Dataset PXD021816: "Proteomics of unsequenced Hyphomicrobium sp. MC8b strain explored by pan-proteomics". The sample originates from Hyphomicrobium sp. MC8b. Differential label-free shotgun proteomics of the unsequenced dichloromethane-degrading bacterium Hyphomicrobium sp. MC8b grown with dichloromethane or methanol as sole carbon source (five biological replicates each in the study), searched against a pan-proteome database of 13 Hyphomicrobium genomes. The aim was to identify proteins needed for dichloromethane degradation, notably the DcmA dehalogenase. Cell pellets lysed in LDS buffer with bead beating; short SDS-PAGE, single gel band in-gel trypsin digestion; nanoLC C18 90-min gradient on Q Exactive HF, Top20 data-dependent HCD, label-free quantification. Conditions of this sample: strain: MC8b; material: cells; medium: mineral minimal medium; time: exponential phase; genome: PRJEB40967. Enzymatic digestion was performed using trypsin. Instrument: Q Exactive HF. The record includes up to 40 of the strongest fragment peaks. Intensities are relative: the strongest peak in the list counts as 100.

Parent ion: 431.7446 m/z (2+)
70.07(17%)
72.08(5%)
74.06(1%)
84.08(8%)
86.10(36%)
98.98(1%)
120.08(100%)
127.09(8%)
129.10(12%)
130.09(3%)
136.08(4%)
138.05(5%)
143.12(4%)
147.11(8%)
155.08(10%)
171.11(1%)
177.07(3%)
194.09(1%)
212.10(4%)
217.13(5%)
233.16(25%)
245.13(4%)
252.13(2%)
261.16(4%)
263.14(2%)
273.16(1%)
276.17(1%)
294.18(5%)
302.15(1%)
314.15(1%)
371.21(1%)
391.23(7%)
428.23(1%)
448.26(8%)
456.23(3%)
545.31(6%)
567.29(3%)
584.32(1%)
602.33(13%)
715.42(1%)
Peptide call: FLGPGPFK - secure, 99%
Chemical formula: C44H63N9O9 | Calculated monoisotopic mass: 861.4749 Da | Precursor error: -0.3 ppm | Intensity explained: 90% | Backbone bonds with an ion: 7 of 7 | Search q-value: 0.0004
Identified fragments: 70.07 (imm P), 84.08 (imm K-NH3), 86.10 (imm L/I), 120.08 (imm F), 127.09 (internal GP-CO), 129.10 (y1-H2O), 130.09 (y1-NH3), 143.12 (internal LG-CO), 147.11 (y1), 155.08 (internal GP), 171.11 (internal LG), 212.10 (internal GPG), 217.13 (internal PF-CO), 233.16 (a2), 245.13 (internal PF), 252.13 (internal PGP), 261.16 (b2), 273.16 (y5^2), 276.17 (y2-H2O), 294.18 (y2), 302.15 (internal GPF), 391.23 (y3), 448.26 (y4), 545.31 (y5), 602.33 (y6), 715.42 (y7)